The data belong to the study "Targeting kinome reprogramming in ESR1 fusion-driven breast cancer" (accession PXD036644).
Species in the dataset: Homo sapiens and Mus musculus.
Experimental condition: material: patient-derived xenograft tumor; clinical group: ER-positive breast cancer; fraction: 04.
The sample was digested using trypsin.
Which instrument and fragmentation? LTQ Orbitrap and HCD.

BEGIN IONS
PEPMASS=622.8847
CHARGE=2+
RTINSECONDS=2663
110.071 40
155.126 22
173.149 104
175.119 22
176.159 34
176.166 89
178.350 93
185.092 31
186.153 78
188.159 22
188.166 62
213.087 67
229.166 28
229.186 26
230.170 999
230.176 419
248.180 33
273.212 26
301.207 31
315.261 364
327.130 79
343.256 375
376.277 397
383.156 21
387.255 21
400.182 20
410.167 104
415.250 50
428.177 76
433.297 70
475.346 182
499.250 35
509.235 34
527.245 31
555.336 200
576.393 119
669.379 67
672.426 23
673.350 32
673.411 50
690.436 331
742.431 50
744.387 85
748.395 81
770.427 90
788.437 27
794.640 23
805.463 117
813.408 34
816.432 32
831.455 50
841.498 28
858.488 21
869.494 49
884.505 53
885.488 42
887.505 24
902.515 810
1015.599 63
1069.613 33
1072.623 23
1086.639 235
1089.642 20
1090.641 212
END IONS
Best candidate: (+229.16)-LPDNTVK(+229.16) - 99%
Matched intensity: 65%
Backbone bonds with an ion: 6 of 6
Source protein: Ladinin-1 (LAD1, O00515)
Residues: 397-403
Taxon: Homo sapiens
Measured neutral mass: 1243.755 Da
Order not fixed by the main ion series: none
Fragment annotation:
185.092,internal PD-CO
213.087,internal PD
230.170,tag ion
315.261,a1
327.130,internal PDN
343.256,b1
376.277,y1
428.177,internal PDNT
475.346,y2
527.245,internal PDNTV
555.336,b3
576.393,y3
669.379,b4
672.426,y4-H2O
673.411,y4-NH3
690.436,y4
742.431,a5
770.427,b5
788.437,y5-NH3
805.463,y5
841.498,a6
869.494,b6
884.505,y6-H2O
885.488,y6-NH3
902.515,y6